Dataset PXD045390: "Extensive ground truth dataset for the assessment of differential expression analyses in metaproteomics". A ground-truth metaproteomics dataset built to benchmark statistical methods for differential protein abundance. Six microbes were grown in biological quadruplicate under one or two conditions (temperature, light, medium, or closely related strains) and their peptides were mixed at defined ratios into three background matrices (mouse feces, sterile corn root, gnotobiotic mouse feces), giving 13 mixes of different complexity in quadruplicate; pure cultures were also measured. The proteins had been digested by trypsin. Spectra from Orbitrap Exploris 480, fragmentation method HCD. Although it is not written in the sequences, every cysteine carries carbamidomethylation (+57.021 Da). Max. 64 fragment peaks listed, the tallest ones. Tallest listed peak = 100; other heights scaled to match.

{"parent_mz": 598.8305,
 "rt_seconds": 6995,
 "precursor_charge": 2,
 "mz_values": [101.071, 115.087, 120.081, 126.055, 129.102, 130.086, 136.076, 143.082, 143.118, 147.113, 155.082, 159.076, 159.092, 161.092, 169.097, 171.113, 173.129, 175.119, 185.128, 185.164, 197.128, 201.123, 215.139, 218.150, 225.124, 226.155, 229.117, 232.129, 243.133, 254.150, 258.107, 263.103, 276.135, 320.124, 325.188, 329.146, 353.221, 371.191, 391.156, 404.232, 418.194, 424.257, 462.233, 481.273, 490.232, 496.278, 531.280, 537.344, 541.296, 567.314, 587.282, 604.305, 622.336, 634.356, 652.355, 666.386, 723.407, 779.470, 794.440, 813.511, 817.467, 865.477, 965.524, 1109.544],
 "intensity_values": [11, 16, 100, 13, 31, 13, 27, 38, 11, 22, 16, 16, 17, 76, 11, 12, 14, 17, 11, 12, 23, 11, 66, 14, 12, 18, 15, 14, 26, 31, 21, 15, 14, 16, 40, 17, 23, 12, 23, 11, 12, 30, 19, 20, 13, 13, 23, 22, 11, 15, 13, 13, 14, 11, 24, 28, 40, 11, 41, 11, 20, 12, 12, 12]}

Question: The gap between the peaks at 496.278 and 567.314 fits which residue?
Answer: The match is alanine (A): gap 71.036, residue mass 71.037.

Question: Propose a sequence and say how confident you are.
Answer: {"ELPGVAVLN(deam)AAAA": "98%"}

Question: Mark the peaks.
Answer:
mz,ion
161.092,y2+
215.139,a2+
325.188,PGVA internal
143.082,y2-H2O+
254.150,PGV internal
424.257,PGVAV internal
666.386,b7+
243.133,b2+
531.280,y6+
537.344,PGVAVL internal
258.107,N(deam)AA internal
329.146,N(deam)AAA internal
567.314,b6+
232.129,y3+
496.278,b5+
965.524,b10+
418.194,y5+
371.191,LN(deam)AA internal
225.124,b2-H2O+
779.470,b8+

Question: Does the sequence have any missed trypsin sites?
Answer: There are none.

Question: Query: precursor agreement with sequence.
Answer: The deviation from the calculated m/z of 598.8297 is +1.3 ppm.

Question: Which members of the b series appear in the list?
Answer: b2, b5, b6, b7, b8 and b10.